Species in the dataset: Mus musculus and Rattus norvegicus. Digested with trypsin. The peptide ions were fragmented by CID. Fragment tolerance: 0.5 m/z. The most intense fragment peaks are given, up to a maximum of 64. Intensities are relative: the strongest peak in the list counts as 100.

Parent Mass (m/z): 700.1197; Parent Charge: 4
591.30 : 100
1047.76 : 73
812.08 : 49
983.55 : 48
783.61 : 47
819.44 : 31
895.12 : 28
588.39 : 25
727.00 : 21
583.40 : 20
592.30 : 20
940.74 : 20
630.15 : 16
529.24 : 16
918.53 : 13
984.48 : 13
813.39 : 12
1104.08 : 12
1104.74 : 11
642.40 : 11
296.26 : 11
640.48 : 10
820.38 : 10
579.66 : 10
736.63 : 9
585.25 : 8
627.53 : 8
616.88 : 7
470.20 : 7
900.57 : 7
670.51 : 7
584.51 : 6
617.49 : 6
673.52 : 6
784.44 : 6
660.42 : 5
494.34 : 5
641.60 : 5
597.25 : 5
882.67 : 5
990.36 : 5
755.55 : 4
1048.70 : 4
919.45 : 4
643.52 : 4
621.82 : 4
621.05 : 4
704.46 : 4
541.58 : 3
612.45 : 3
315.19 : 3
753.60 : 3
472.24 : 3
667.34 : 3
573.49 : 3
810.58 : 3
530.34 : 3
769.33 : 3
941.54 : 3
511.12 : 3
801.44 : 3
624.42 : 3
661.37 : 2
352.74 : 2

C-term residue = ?
It is arginine (R).

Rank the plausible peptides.
DALREVEGLKDLLLGPC[+57.0215]VDLPMTSR (99%)

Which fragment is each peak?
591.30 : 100 y5
1047.76 : 73 b19 2+
812.08 : 49 b15 2+
983.55 : 48 b9
783.61 : 47 b14 2+
819.44 : 31 y7
895.12 : 28 y24 3+
588.39 : 25 y10 2+
727.00 : 21 b13 2+
583.40 : 20 ?
592.30 : 20 y5 isotope
940.74 : 20 b17 2+
630.15 : 16 ?
529.24 : 16 ?
918.53 : 13 y8
984.48 : 13 b9 isotope
813.39 : 12 b7
1104.08 : 12 b20 2+
1104.74 : 11 ?
642.40 : 11 ?
296.26 : 11 y5 2+
640.48 : 10 ?
820.38 : 10 y7 isotope
579.66 : 10 ?
736.63 : 9 b20 3+
585.25 : 8 b5
627.53 : 8 ?
616.88 : 7 ?
470.20 : 7 ?
900.57 : 7 y8-H2O
670.51 : 7 b12 2+
584.51 : 6 ?
617.49 : 6 ?
673.52 : 6 y12 2+
784.44 : 6 ?
660.42 : 5 ?
494.34 : 5 y4
641.60 : 5 ?
597.25 : 5 ?
882.67 : 5 ?
990.36 : 5 ?
755.55 : 4 ?
1048.70 : 4 ?
919.45 : 4 y8 isotope
643.52 : 4 ?
621.82 : 4 ?
621.05 : 4 ?
704.46 : 4 y6
541.58 : 3 ?
612.45 : 3 ?
315.19 : 3 ?
753.60 : 3 ?
472.24 : 3 ?
667.34 : 3 b6-NH3
573.49 : 3 ?
810.58 : 3 ?
530.34 : 3 ?
769.33 : 3 ?
941.54 : 3 ?
511.12 : 3 ?
801.44 : 3 y7-H2O
624.42 : 3 ?
661.37 : 2 ?
352.74 : 2 y6 2+

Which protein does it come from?
Rho guanine nucleotide exchange factor 2 (Arhgef2, Q60875, Mus musculus), residues 658 to 682.

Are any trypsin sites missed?
2; cleavage was missed after R4 and K10.